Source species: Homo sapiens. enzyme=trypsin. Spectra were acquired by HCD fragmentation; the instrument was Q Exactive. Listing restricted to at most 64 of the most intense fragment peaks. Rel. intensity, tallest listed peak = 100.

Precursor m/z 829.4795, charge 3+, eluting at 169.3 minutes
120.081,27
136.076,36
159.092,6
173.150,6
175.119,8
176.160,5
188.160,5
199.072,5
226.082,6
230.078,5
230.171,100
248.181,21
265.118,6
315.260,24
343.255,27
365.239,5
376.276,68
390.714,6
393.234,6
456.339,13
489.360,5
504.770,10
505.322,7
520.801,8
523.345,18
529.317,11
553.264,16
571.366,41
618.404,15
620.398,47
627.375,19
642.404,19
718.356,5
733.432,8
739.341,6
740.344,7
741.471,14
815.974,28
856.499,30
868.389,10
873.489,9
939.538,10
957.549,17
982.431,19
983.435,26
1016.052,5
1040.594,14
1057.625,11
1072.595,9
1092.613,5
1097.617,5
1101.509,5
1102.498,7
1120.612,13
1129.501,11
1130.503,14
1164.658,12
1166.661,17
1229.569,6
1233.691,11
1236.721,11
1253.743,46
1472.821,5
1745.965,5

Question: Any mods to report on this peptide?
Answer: Yes (a TMT 6/10/11-plex tag on the N-terminus and a TMT 6/10/11-plex tag on K18).

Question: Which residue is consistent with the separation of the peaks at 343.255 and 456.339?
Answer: The residue matching the gap of 113.084 is leucine or isoleucine (L/I), residue mass 113.084.

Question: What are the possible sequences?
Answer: [TMT6plex]-LLDAVDTYIPVPARDLEK[TMT6plex]
Confidence: confident, 99%

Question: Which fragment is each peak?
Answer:
376.28,y1 +K[TMT6plex]
505.32,y2 +E
618.40,y3 +L
733.43,y4 +D
1057.63,y7 +PAR
529.32,y7^2
1253.74,y9 +PV
627.38,y9^2
815.97,y12^2 +TYI
1745.97,y13 +D
873.49,y13^2
1016.05,y16^2 +DAV
1072.60,y17^2 +L
343.26,b1 +[TMT6plex]-L
456.34,b2 +L
571.37,b3 +D
642.40,b4 +A
741.47,b5 +V
856.50,b6 +D
957.55,b7 +T
1120.61,b8 +Y
1233.69,b9 +I
1040.59,y7-17
520.80,y7-17^2
1236.72,y9-17
939.54,b7-18
315.26,a1
1092.61,a8
265.12,internal TY
136.08,immonium Y
230.17,intact tag

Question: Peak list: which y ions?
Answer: y1, y2, y3, y4, y7, y9, y12, y13, y16 and y17.

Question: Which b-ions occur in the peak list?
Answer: b1, b2, b3, b4, b5, b6, b7, b8 and b9.